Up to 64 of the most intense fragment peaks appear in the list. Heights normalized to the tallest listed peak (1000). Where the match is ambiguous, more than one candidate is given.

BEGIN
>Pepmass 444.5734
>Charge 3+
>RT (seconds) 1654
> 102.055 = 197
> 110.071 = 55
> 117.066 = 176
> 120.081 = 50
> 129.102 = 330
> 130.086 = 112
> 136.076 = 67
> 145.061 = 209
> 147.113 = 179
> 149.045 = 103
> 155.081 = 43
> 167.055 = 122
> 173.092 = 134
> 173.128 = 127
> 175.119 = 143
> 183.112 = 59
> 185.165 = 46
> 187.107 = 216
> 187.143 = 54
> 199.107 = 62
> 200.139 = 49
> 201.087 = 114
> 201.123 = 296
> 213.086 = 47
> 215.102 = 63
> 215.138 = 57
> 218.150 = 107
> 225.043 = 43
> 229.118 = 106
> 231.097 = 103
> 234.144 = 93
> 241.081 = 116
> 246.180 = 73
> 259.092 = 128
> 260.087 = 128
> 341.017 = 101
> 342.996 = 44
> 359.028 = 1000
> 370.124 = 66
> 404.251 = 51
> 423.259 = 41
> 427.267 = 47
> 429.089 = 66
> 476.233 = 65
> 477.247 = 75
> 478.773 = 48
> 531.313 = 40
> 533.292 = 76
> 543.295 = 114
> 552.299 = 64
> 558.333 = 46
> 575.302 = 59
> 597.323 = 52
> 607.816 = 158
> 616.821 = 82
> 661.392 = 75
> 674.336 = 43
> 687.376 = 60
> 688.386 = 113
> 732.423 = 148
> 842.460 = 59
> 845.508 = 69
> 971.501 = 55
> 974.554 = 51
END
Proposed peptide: VEEELAKEGLSK
P(correct): 99%
Modified residues: none
Calculated monoisotopic mass: 1330.6980 Da
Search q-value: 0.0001
Measured neutral mass: 1330.698 Da
Residues the ladder does not order: G9-L10
Peak identities: imm E at 102.055; y1-H2O at 129.102; y1-NH3 at 130.086; y1 at 147.113; a2 at 201.123; b2 at 229.118; y2 at 234.144; y4 at 404.251; y8++ at 423.259; y9-H2O++ at 478.773; y5 at 533.292; y10-H2O++ at 543.295; y10++ at 552.299; y11-H2O++ at 607.816; y11++ at 616.821; y6 at 661.392; y7 at 732.423; y8 at 845.508; y9 at 974.554

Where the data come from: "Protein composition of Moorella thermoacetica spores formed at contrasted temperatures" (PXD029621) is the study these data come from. This one is from Moorella thermoacetica ATCC 39073. Sample conditions: strain: ATCC 39073; material: spores; treatment: sporulation at 55 °C; medium: meat liver agar; extract: total spore protein extract. The sample was digested using trypsin. Recorded with HCD fragmentation (instrument: Exactive Plus).